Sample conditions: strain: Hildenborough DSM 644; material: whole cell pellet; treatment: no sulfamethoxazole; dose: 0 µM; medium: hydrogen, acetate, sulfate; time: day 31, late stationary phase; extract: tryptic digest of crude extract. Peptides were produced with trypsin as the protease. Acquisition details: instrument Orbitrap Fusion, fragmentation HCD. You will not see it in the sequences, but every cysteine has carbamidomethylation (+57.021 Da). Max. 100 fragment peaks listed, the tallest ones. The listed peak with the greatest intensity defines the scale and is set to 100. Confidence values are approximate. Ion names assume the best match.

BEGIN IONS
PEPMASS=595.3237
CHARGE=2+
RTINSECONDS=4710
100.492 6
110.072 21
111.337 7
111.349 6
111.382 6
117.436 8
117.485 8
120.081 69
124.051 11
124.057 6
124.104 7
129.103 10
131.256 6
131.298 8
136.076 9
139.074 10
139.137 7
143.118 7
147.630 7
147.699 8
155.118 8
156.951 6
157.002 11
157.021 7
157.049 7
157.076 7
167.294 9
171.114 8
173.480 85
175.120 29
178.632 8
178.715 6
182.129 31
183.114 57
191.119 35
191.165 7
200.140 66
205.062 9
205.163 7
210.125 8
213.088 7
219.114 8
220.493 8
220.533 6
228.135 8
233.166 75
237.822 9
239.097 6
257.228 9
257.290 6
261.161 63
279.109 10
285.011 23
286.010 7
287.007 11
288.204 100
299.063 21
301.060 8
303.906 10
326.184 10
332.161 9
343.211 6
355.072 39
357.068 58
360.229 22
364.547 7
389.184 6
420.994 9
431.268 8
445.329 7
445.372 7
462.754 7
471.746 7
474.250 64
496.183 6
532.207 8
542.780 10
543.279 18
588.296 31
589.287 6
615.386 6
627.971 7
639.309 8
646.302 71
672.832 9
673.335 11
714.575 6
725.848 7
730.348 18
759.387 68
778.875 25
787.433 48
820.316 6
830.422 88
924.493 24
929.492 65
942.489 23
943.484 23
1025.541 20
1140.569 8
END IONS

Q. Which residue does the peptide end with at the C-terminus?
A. It is arginine (R).

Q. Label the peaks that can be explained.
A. y1 +R (175.120), y3 +PA (343.211), y4 +M (474.250), y6 +GD (646.302), y7 +L (759.387), y8 +A (830.422), y9 +V (929.492), b2 +FL (261.161), b3 +V (360.229), b4 +A (431.268), y3-NH3 (326.184), y10-NH3 (1025.541), a2 (233.166), immonium F (120.081)

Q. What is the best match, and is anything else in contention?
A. FLVALGDMPAR
Reliability: 99%
Looks chimeric with: QVPDGFDTHGDIVDLR (3+), giving b2 (228.135), y2 (288.204), y5 (615.386), y7 (787.433), y8 (924.493), y10 (1140.569)